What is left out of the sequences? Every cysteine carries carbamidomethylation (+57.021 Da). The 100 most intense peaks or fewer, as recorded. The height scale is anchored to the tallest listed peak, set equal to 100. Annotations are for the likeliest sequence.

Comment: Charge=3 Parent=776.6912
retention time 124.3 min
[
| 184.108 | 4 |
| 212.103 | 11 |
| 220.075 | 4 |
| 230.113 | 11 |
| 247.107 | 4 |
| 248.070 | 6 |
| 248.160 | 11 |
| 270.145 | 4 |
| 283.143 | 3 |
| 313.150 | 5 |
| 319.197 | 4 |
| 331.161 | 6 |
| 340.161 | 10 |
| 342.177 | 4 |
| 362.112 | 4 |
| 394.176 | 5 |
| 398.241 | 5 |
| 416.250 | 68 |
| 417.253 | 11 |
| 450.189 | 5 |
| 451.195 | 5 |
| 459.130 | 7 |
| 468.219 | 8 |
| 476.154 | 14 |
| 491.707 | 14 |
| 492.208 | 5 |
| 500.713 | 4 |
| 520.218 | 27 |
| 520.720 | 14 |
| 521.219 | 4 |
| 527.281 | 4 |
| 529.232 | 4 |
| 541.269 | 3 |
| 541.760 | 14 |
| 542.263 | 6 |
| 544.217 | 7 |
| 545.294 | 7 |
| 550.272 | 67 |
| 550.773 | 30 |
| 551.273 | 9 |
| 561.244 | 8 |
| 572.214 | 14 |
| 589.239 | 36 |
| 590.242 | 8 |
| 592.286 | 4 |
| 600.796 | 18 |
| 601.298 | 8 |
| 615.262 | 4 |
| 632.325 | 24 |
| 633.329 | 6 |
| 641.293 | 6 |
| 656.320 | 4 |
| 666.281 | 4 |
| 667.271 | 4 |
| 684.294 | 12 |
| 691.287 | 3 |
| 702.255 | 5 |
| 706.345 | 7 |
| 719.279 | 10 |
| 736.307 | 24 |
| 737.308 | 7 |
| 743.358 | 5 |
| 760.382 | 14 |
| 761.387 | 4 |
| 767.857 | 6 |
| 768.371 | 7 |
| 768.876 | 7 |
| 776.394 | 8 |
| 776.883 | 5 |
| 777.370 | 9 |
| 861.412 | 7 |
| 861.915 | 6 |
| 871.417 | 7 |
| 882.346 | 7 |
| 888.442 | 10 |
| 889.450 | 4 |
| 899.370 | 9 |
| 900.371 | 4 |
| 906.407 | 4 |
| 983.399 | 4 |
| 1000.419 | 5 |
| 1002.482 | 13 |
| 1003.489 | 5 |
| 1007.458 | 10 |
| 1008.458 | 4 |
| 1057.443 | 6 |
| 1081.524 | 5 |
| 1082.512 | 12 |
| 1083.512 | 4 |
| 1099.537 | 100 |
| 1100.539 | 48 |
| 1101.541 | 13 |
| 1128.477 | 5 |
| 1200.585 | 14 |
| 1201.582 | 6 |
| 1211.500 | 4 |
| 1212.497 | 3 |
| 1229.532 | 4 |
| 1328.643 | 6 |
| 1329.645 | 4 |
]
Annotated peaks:
mz,ion
248.16,y2
319.20,y3
416.25,y4
545.29,y5
632.33,y6
760.38,y7
888.44,y8
1002.48,y9
1099.54,y10
550.27,y10²⁺
1200.59,y11
600.80,y11²⁺
1328.64,y13
656.32,y18³⁺
248.07,b2
362.11,b3
476.15,b4
589.24,b5
736.31,b6
899.37,b7
1000.42,b8
1057.44,b9
1128.48,b10
1229.53,b11
398.24,y4-H2O
527.28,y5-H2O
743.36,y7-NH3
871.42,y8-NH3
1081.52,y10-H2O
1082.51,y10-NH3
541.27,y10-H2O²⁺
541.76,y10-NH3²⁺
592.29,y11-NH3²⁺
706.35,y14-H2O²⁺
861.41,y16-H2O²⁺
459.13,b4-NH3
572.21,b5-NH3
719.28,b6-NH3
882.35,b7-NH3
983.40,b8-NH3
220.08,a2
561.24,a5
184.11,int(PN-CO)
212.10,int(PN)
230.11,int(TGA)
270.15,int(ATP)
313.15,int(TPN)
331.16,int(TGAT)
340.16,int(PNQ)
342.18,int(NNI)
468.22,int(PNQQ)
684.29,int(PNQQSE)
417.25,y4 13C
542.26,y10-NH3²⁺ 13C
550.77,y10²⁺ 13C
551.27,y10²⁺ 13C2
590.24,b5 13C
601.30,y11²⁺ 13C
633.33,y6 13C
737.31,b6 13C
761.39,y7 13C
861.92,y16-H2O²⁺ 13C
889.45,y8 13C
900.37,b7 13C
1003.49,y9 13C
1083.51,y10-NH3 13C
1100.54,y10 13C
1101.54,y10 13C2
1201.58,y11 13C
1329.65,y13 13C
Sequence: CSNNIFYTGATPNQQSEPATK
Estimated confidence: 99%
Modified residues: only the fixed ones
Precursor mass error: +1.3 ppm
Cleavages seen: 18 of 20
Termini: one end was not made by the enzyme
Order not shown by the fragments: C1-S2, T20-K21

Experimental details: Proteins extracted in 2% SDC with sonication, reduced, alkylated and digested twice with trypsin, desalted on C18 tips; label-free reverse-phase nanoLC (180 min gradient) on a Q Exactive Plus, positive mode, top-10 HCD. The proteins underwent trypsin digestion. Peptide fragmentation: HCD.